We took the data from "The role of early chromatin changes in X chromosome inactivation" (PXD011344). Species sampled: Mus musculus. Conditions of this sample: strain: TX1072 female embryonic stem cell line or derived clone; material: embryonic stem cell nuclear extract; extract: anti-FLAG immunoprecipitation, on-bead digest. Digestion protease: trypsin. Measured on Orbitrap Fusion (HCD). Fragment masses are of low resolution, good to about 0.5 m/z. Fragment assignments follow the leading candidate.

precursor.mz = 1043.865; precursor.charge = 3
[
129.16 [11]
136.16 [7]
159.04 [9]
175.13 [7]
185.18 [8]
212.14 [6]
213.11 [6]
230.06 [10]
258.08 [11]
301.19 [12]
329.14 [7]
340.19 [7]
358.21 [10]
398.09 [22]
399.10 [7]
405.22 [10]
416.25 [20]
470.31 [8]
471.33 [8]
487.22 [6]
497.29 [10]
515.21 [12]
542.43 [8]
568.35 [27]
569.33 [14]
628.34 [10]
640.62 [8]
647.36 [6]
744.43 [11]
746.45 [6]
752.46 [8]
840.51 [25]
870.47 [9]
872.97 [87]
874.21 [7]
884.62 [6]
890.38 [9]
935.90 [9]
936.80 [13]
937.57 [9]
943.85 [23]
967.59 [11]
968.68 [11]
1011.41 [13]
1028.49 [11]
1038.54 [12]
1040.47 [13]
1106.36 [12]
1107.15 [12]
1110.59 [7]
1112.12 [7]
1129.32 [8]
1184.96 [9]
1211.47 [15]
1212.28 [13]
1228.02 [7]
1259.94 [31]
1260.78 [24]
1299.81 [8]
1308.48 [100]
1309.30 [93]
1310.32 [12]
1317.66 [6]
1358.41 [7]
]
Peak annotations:
y(1)-18	129.16
immonium Y	136.16
b(2)	159.04
b(3)-18	212.14
b(3)-17	213.11
b(3)	230.06
y(3) or b(4)	301.19
y(4)-18	340.19
y(4)	358.21
b(5)-18	398.09
b(5)-18 M+1	399.10
b(5)	416.25
a(6)	487.22
b(6)-18	497.29
b(6)	515.21
y(6)	568.35
y(8)	752.46
y(17)^2	936.80
y(26)^3	943.85
y(27)^3	967.59
y(20)^2	1106.36
y(22)^2	1211.47
y(23)^2	1259.94
y(24)^2	1308.48
Peptide: SAAADVPPPLPNKPPPEDYYEEALPLGPGK
Posterior probability: 90%
Mods: none; Elemental formula: C144H217N33O45; Calculated mass: 3128.5706 Da; Share of listed intensity explained: 41%; Bonds covered: 12 of 29; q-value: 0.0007; Precursor neutral mass: 3128.573 Da; Order not fixed by the main ion series: S1-A2, P9-L10, P11-K13, P14-E22, A23-L24, P25-L26, G27-K30